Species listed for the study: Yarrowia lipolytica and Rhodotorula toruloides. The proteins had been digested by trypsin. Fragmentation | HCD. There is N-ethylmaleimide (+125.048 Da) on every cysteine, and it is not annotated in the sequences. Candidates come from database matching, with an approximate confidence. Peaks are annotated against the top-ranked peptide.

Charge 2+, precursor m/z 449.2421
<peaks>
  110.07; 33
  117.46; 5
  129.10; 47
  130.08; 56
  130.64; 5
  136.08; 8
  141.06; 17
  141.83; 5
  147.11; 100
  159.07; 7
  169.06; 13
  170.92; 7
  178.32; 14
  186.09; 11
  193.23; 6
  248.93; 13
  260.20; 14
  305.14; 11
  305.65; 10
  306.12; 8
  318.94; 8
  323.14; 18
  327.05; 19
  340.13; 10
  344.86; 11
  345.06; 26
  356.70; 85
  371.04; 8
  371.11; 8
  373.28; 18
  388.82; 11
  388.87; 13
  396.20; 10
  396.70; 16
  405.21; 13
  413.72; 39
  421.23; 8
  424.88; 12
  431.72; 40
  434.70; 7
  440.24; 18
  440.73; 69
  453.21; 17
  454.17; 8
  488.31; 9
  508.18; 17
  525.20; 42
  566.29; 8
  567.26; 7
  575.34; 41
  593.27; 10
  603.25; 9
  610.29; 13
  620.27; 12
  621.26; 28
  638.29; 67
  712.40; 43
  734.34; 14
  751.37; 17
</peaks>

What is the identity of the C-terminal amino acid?
That is lysine (K).

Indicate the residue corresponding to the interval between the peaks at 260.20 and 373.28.
Difference 113.08, in line with leucine or isoleucine (L/I) (residue mass 113.08).

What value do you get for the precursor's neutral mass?
It comes to 896.470 Da, via (m/z − 1.00728) × 2.

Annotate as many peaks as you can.
110.07 imm. H; 129.10 y1-H2O; 130.08 y1-NH3; 147.11 y1; 169.06 b2-NH3; 186.09 b2; 260.20 y2; 305.14 b3-H2O; 306.12 b3-NH3; 323.14 b3; 340.13 internal-HSD; 356.70 y6++; 373.28 y3; 405.21 y7-NH3++; 413.72 y7++; 440.24 parent-H2O++; 440.73 parent-NH3++; 453.21 internal-HSDL; 488.31 y4; 508.18 b5-NH3; 525.20 b5; 575.34 y5; 610.29 a6; 620.27 b6-H2O; 621.26 b6-NH3; 638.29 b6; 712.40 y6; 734.34 b7-NH3; 751.37 b7

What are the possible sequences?
  ANHSDLIK: 0.99

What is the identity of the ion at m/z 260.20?
m/z 260.20, ion y2, the last 2 residues (IK), charge 1+.

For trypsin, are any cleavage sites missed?
Zero.

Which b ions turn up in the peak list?
b2, b3, b5, b6 and b7.

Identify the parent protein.
BY PROTMAP: gi|472583872|gb|EMS21488.1| MFS phosphate transporter [Rhodosporidium toruloides NP11] gi|647403642|emb|CDR49731.1| RHTO0S31e00342g1_1 [Rhodosporidium toruloides] (FGENESH: predicted gene_16.54, A0A0K3CR36, Rhodotorula toruloides), residues 33 to 40.